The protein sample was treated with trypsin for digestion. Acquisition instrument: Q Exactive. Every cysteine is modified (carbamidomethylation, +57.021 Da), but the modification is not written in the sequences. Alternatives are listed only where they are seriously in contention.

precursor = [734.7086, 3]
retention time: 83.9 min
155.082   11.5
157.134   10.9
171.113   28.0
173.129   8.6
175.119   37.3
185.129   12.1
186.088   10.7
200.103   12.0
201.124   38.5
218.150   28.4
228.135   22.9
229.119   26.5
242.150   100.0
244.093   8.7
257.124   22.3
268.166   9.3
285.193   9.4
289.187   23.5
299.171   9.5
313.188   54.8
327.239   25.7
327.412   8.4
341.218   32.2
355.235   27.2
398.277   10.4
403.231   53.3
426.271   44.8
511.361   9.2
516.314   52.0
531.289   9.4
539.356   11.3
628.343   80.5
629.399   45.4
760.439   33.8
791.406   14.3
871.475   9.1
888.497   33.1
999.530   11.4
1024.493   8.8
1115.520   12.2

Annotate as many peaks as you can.
218.150 y2; 289.187 y3; 403.231 y4; 516.314 y5; 629.399 y6; 760.439 y7; 888.497 y8; 171.113 b2; 242.150 b3; 355.235 b4; 426.271 b5; 539.356 b6; 1115.520 b12; 201.124 y2-NH3; 871.475 y8-NH3; 999.530 y9-NH3; 327.239 a4; 398.277 a5; 511.361 a6; 157.134 internal AI-CO; 185.129 internal AI; 186.088 internal NA; 200.103 internal AQ; 228.135 internal LN; 257.124 internal QQ; 299.171 internal LNA; 313.188 internal GAIA; 341.218 internal LLN

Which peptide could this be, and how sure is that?
LGAIALGSDDSDAQQMLLNAAK
Assignment confidence: 99%